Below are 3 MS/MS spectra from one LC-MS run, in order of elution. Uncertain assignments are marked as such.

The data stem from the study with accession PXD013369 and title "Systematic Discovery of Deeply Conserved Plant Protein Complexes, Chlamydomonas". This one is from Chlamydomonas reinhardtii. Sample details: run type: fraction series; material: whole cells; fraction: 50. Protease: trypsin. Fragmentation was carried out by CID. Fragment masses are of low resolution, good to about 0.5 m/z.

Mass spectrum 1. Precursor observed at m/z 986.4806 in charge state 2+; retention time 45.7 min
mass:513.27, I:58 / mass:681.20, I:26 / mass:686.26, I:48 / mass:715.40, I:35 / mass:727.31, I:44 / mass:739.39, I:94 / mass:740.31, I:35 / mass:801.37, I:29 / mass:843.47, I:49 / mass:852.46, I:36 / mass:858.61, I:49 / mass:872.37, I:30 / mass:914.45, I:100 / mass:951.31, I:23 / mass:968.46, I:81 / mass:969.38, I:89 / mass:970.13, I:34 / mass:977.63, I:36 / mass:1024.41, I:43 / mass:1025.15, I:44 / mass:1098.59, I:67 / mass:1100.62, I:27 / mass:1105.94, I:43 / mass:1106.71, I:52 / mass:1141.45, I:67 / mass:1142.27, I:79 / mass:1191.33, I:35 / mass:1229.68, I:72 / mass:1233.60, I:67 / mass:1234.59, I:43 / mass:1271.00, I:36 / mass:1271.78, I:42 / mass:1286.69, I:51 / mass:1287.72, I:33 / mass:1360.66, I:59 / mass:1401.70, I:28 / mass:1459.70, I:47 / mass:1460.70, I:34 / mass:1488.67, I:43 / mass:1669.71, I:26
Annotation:
- 1271.78: y16
- 977.63: prec-H2O 2+
- 872.37: b13
- 801.37: y8
- 1100.62: y13
- 951.31: y25 2+
Candidates: {"AEAGSGGGGGGGGGGGGAAGVSARLK": 0.60}

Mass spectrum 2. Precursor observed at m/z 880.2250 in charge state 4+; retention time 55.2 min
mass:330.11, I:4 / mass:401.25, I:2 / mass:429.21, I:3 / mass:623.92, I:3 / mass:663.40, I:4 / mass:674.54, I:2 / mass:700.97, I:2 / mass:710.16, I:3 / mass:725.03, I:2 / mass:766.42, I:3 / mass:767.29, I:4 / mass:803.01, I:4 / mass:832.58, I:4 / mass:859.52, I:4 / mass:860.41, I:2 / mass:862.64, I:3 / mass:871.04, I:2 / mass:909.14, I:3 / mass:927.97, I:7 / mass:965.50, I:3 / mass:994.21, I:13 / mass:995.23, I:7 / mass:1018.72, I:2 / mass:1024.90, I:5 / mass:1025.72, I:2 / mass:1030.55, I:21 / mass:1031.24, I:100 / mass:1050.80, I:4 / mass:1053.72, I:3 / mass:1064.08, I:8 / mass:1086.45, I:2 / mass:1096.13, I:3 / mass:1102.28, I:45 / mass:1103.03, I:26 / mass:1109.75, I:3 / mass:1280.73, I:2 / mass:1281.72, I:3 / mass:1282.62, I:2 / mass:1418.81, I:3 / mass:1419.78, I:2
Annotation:
- 1102.28: y32 3+
- 1030.55: y30 3+
- 994.21: y18 2+
- 1050.80: y19 2+
- 330.11: b3
- 832.58: y15 2+
- 429.21: b4
- 862.64: b18-H2O 2+
- 710.16: b15 2+
- 623.92: y11 2+
- 1418.81: b15
- 674.54: y12 2+
- 1419.78: b15 M+1
Candidates: {"DVDVPVIGGHAGSTILPLLSQTTPPVTFTEAEKK": 0.90}
Modified residues: none | Chemical formula: C158H257N39O51 | Calculated monoisotopic mass: 3516.8716 Da | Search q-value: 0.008 | Protein match: malate dehydrogenase (MDH2, P93106) | Protein positions: 203-236 | Protein's organism: Chlamydomonas reinhardtii

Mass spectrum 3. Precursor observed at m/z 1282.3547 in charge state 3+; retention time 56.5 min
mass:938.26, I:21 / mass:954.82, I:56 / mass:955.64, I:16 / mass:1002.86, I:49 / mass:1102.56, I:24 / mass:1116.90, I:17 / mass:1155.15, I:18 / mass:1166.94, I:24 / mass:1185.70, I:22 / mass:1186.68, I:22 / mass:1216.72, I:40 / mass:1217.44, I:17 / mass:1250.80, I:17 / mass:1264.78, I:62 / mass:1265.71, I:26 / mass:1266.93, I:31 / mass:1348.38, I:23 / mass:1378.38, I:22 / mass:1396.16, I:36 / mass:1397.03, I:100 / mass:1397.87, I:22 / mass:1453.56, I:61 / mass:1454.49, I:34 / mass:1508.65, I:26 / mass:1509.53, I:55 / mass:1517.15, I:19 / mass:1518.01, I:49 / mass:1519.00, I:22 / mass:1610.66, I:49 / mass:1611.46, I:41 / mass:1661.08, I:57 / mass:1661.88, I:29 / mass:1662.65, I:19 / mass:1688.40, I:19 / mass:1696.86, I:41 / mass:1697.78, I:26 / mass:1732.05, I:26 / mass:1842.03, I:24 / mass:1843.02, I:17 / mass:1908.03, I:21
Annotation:
- 1453.56: y27 2+
- 1661.08: y30 2+
- 1610.66: y29 2+
- 1002.86: y19 2+
- 1696.86: y31 2+
- 1216.72: y34 3+
- 1396.16: y26 2+
- 1732.05: y32 2+
- 1842.03: b17
- 938.26: y18 2+
- 1517.15: b27 2+ or y28 2+
- 1155.15: y32 3+
- 1116.90: y21 2+
- 1843.02: b17 M+1
Candidates: {"VVLAAATWQNPHLIVLDEPTNYLDRDSLGALAGAIK": 0.90}
Modified residues: none | Chemical formula: C174H278N46O52 | Calculated monoisotopic mass: 3844.0523 Da | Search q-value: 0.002 | Protein match: Elongation factor 3 (CHLRE_04g222700v5, A8ISZ1) | Protein positions: 918-953 | Protein's organism: Chlamydomonas reinhardtii